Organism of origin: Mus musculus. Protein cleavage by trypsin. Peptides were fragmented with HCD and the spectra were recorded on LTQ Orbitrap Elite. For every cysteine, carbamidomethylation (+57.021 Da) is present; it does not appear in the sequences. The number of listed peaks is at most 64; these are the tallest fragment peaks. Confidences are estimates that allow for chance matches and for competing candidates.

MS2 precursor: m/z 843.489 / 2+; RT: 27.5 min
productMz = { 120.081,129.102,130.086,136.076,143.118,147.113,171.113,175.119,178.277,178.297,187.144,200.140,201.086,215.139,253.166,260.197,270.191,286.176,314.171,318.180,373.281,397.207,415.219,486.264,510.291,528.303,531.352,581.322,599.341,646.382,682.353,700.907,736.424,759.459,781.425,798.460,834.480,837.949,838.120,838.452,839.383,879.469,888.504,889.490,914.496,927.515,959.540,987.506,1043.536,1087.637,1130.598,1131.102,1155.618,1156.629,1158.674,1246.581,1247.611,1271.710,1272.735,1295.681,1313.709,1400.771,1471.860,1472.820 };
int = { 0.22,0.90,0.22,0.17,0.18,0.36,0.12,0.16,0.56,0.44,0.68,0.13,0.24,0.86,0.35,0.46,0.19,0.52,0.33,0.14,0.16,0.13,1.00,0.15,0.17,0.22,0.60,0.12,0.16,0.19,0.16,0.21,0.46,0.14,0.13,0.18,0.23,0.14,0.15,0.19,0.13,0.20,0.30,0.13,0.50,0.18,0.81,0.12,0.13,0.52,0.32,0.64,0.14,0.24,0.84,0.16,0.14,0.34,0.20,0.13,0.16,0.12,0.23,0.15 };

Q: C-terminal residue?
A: K (lysine).

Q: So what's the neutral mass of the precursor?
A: The value is 1684.963 Da, the product of (m/z − 1.00728) and 2.

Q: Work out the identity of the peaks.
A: y1-H2O (129.10); y1-NH3 (130.09); y1 (147.11); a2 (187.14); int(AK) (200.14); int(AE) (201.09); b2 (215.14); y2 (260.20); b3 (286.18); int(LAE) (314.17); y3 (373.28); b4-H2O (397.21); b4 (415.22); b5-H2O (510.29); b5 (528.30); y5 (531.35); b6 (599.34); y6 (646.38); y13^2 (700.91); y14^2 (736.42); y7 (759.46); prec-H2O^2 (834.48); y8 (888.50); b9 (927.52); y9 (959.54); y10 (1087.64); b11 (1155.62); y11 (1158.67); b13-H2O (1295.68)

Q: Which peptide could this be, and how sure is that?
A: TLAEIAKAELDGTILK (very high)

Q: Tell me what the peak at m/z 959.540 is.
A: The peak at m/z 959.540 comes from y9, that is, the last 9 residues (AELDGTILK), charge 1+.

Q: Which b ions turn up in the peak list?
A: b2, b3, b4, b5, b6, b9 and b11.

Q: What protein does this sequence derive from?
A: Paraspeckle component 1 (Pspc1, Q8R326), residues 127 to 142.

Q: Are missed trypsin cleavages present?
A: The number of missed sites is 1: after K7.